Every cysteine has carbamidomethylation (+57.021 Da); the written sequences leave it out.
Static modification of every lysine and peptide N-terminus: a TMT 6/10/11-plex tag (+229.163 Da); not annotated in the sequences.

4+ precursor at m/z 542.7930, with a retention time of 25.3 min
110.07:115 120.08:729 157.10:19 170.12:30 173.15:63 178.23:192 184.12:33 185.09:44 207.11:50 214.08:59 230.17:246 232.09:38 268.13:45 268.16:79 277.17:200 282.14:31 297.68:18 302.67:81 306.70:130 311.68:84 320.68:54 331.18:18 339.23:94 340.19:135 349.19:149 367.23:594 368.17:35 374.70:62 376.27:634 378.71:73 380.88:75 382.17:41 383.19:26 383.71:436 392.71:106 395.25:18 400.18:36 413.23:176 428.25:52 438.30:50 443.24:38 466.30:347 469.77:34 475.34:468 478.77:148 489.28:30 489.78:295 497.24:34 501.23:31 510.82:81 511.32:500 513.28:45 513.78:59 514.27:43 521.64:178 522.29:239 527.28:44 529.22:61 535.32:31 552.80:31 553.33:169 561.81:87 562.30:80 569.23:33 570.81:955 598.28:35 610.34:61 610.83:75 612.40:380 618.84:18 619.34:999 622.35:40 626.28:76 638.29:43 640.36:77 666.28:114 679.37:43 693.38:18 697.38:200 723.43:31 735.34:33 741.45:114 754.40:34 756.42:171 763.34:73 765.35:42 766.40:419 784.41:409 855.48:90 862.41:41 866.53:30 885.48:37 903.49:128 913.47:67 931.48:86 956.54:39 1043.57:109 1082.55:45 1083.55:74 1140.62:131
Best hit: HVSSGSFPPSTNEHVK
Confidence in the match: almost certain, 99%
Theoretical neutral mass: 2167.1428 Da
Intensity explained: 81%
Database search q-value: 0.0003
From protein: Glutaredoxin-3 (Glrx3, Q9JLZ1)
Fragment ions: y9++ 619.34; y8++ 570.81; imm. F 120.08; y1 376.27; b1 367.23; y2 475.34; b6-H2O++ 383.71; b6-H2O 766.40; b6 784.41; y3 612.40; b2 466.30; whole tag 230.17; y7++ 522.29; b5 697.38; b3++ 277.17; y9+++ 413.23; a6 756.42; b3 553.33; b5++ 349.19; y6++ 478.77; b5-H2O++ 340.19; y8 1140.62; y3++ 306.70; a7 903.49; imm. H 110.07; y4 741.45; int. PSTNEH 666.28; y7 1043.57; b6++ 392.71; a1 339.23; y5 855.48; y8-H2O++ 561.81; b7 931.48; b4-H2O++ 311.68; y8-NH3++ 562.30; b3-H2O++ 268.16; b4 640.36; int. PPSTNE 626.28; y8+++ 380.88; y9-NH3++ 610.83; b7-H2O 913.47; int. PSTNE 529.22; y9-H2O++ 610.34; int. SSG-H2O 214.08; y7-NH3++ 513.78; b4++ 320.68; y5++ 428.25; a2 438.30; y7-H2O++ 513.28; int. PS 185.09; b5-H2O 679.37; b4-H2O 622.35; y6 956.54; int. SSG 232.09; int. PSTN 400.18; y6-H2O++ 469.77; int. PPSTN 497.24; b1++ 184.12; int. PPS 282.14; y4-H2O 723.43; b3-H2O 535.32; int. PPST 383.19; int. PS-CO 157.10

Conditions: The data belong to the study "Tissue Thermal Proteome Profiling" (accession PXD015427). Source species: Rattus norvegicus. The proteins had been digested by trypsin. Spectra from Q Exactive, fragmentation method HCD.